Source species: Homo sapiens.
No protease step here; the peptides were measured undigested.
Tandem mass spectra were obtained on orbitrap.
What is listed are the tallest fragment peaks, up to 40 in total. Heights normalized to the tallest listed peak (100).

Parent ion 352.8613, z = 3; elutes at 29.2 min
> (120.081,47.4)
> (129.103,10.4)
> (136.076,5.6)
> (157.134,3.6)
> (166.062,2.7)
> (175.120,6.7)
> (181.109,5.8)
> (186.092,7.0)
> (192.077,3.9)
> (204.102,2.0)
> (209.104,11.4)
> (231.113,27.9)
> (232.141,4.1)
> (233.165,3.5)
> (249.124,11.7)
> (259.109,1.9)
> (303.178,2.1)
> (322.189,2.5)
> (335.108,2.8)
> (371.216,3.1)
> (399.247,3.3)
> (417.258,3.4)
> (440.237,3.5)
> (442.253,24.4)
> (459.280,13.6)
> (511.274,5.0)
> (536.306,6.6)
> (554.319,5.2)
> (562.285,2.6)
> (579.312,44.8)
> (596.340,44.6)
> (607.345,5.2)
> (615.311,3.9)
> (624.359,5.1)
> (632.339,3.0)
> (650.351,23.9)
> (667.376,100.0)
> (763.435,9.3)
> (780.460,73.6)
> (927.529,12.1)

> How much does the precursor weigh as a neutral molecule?
Mass (neutral) 1055.562 Da, computed as (m/z − 1.00728) × 3.

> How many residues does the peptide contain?
9 amino acid residues.

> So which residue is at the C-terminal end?
Arginine, written R.

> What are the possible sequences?
  EFLAHARGR | 99%

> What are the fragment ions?
ion	m/z
y6	667.376
y7	780.460
immonium F	120.081
y5-NH3	579.312
y5	596.340
y4-NH3	442.253
y6-NH3	650.351
y4	459.280
y8	927.529
a2	249.124
int AH	209.104
y7-NH3	763.435
y1	175.120
int AH-CO	181.109
y2	232.141
y3-NH3	371.216
int LAH	322.189
b2-H2O	259.109

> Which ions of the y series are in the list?
y1, y2, y4, y5, y6, y7 and y8.

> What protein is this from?
Vacuolar protein sorting-associated protein 51 homolog (VPS51, Q9UID3), residues 271 to 279.

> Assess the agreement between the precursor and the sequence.
Theoretical m/z 352.8614; mass error -0.4 ppm.

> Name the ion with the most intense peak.
What appears at m/z 667.376 is y6, namely the last 6 residues (AHARGR), charge 1+.